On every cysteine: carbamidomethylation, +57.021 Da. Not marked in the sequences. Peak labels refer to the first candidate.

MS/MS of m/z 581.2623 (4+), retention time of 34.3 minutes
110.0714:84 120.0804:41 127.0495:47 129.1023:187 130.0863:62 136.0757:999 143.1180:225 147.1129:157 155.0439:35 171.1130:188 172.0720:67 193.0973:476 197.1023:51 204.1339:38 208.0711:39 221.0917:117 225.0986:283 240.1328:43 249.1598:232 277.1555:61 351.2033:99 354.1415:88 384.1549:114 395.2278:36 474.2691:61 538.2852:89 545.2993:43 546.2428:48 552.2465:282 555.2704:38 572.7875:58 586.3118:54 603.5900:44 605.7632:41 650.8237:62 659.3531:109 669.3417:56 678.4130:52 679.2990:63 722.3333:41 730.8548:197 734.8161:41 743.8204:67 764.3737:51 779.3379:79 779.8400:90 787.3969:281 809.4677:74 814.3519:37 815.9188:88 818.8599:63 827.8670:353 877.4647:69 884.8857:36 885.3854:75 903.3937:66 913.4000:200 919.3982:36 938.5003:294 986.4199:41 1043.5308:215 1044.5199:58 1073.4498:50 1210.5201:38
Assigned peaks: 147.1129 [y1], 395.2278 [y3], 669.3417 [y5], 1210.5201 [y10], 605.7632 [y10 2+], 679.2990 [y11 2+], 743.8204 [y12 2+], 779.3379 [y13 2+], 827.8670 [y14 2+], 552.2465 [y14 3+], 884.8857 [y15 2+], 913.4000 [y16 2+], 221.0917 [b2], 384.1549 [b3], 129.1023 [y1-H2O], 130.0863 [y1-NH3], 277.1555 [y2-NH3], 734.8161 [y12-H2O 2+], 818.8599 [y14-H2O 2+], 193.0973 [a2], 143.1180 [int. LG-CO], 171.1130 [int. LG], 172.0720 [int. GN], 110.0714 [imm(H)], 120.0804 [imm(F)], 136.0757 [imm(Y)], 779.8400 [y13 2+ 13C], 885.3854 [y15 2+ 13C]
Peptide: GYYLGNPAEFHDSSDHHTFK
Probability correct: 0.99
PTMs: none; Precursor error: +2.7 ppm; Explained intensity: 57%; Backbone bonds with an ion: 12 of 19; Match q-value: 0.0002; Organism: Mus musculus; Precursor neutral mass: 2321.020 Da; Order not shown by the fragments: G1-Y2, H11-D15, T18-F19

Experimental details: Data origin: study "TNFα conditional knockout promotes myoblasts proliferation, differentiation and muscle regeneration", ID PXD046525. Species: Mus musculus. Sample details: material: primary myoblasts; genotype: floxed control (Tnf flox); time: 2 days differentiation; extract: cytoplasmic protein fraction. The proteins underwent trypsin digestion. Peptides were fragmented with HCD and the spectra were recorded on Orbitrap Exploris 480.